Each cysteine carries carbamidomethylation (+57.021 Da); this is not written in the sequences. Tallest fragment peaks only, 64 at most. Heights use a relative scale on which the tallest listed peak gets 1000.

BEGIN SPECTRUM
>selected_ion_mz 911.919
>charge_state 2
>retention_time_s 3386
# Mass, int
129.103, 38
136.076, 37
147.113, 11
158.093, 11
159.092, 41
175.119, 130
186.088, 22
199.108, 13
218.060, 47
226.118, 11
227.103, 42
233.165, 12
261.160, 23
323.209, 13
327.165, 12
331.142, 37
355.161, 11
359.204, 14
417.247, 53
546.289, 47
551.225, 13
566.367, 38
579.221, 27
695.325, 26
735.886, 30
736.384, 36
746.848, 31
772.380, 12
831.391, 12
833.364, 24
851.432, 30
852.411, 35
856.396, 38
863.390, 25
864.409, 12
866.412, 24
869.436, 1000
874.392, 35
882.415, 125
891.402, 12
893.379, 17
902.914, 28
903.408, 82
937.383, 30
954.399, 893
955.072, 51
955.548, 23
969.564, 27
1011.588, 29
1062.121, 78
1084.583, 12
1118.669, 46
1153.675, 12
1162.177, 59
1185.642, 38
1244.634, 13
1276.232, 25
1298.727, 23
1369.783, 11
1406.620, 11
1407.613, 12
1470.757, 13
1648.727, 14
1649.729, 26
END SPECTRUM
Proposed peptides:
1. CGLPEIFDPPEELER + a sodium ion in place of a proton (+21.982 Da) (site open) (90%)
From protein: NAD-dependent protein deacylase sirtuin-6 (SIRT6, Q8N6T7)
Residues: 18-32
Organism: Homo sapiens
Neutral mass: 1821.823 Da
Annotation: y_1+ 175.119, y_3+ 417.247, y_4+ 546.289, y_6+ 772.380, y_7+ 869.436, y_12++ 746.848, b_2+ 218.060, b_3+ 331.142, b_5+ 579.221, b_8+ 954.399, b_14+ 1648.727, y_1-NH3+ 158.093, y_7-H2O+ 851.432, y_7-NH3+ 852.411, a_5+ 551.225, p-H2O++ 902.914, p-NH3++ 903.408, PE-CO internal 199.108, PE internal 227.103, IF-CO internal 233.165, IF internal 261.160, PPEELE internal 695.325, b_14+ isotope 1649.729

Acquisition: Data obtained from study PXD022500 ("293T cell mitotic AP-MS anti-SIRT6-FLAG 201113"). The origin of the sample is Homo sapiens. The sample: strain: HEK293T; material: cells; treatment: paclitaxel (mitotic arrest); time: mitosis; medium: DMEM with 10% fetal bovine serum; extract: anti-FLAG immunoprecipitation, in-gel digest. Protein cleavage by trypsin. Fragmentation was carried out by HCD, with Q Exactive HF as the instrument.